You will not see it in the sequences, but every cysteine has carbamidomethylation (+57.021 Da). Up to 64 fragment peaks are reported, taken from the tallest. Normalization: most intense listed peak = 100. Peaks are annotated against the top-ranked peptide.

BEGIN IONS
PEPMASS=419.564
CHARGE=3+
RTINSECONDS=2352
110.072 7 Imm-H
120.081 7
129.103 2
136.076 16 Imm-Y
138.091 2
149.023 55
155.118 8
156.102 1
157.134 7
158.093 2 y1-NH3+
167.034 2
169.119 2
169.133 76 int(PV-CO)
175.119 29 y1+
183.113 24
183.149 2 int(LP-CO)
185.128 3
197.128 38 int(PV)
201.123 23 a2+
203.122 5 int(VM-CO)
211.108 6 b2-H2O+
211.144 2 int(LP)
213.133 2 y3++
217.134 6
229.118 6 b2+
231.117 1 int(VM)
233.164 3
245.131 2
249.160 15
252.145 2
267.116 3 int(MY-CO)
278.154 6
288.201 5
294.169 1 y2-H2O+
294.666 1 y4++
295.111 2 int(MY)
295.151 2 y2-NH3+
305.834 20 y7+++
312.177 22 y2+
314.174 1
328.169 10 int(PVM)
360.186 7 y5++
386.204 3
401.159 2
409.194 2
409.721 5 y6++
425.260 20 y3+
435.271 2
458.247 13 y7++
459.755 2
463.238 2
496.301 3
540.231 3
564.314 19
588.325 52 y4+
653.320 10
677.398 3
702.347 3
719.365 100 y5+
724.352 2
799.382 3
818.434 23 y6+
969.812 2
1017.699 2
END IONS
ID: EVLPVMYIHR
Assignment confidence: 99%
Modified residues: none; Formula: C58H93N15O14S; Calculated mass: 1255.6747 Da; Intensity explained: 70%; Source protein: Smad nuclear-interacting protein 1 (SNIP1, Q8TAD8); Neutral mass: 1255.670 Da

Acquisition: The biological source of the sample is Homo sapiens. MS/MS fragmentation: HCD.